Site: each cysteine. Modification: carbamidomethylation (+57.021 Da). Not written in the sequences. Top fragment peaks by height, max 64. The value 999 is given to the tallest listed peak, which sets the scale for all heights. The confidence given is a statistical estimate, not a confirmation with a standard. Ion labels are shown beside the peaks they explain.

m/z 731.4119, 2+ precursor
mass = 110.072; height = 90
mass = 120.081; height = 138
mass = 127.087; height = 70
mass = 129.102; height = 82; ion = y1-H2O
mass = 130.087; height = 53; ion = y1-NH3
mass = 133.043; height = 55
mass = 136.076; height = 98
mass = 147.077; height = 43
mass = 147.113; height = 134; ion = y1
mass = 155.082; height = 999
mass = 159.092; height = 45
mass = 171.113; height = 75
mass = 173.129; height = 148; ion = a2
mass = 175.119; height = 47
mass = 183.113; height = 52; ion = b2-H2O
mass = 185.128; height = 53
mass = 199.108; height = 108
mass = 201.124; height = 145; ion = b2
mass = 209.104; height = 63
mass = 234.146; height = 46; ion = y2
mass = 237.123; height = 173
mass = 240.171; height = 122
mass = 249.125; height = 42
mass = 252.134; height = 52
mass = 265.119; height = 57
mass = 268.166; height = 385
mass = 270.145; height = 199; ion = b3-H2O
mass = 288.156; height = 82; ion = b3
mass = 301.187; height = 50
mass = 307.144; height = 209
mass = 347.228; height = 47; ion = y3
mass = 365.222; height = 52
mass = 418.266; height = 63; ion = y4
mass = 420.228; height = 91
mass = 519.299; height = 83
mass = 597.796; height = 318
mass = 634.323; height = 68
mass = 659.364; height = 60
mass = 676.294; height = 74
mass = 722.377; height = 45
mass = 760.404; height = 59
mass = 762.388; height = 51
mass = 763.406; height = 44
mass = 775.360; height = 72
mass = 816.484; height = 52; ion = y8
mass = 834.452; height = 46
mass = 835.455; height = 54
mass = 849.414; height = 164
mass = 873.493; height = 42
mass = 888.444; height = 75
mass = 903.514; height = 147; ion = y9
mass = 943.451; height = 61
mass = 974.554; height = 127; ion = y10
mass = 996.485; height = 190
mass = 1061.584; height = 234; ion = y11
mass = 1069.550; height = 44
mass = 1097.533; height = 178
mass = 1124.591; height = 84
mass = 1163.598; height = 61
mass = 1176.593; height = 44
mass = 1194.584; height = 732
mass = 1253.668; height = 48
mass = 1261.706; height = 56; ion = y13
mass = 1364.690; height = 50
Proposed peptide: ISSLSASADVLALSK
Match probability: 0.99
Runners-up: none close
PTMs: none
Elemental formula: C63H112N16O23
Mass error: +0.4 ppm
Share of listed intensity explained: 22%
Backbone bonds with an ion: 10 of 14
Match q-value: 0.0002
Protein: Cytochrome b-c1 complex subunit Rieske, mitochondrial (UQCRFS1, Q5ZLR5)
Species: Gallus gallus
Precursor neutral mass: 1460.809 Da
Order not fixed by the main ion series: I1-S2, A8-L11

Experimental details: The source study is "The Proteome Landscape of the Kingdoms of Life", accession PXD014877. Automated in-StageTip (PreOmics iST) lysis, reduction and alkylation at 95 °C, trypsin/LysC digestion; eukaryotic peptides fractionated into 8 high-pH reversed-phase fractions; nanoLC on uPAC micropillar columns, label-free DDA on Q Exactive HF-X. Sample conditions: organism: Gallus gallus; fraction: high-pH fraction 7. Proteolysis was carried out with trypsin. Which fragmentation method? HCD.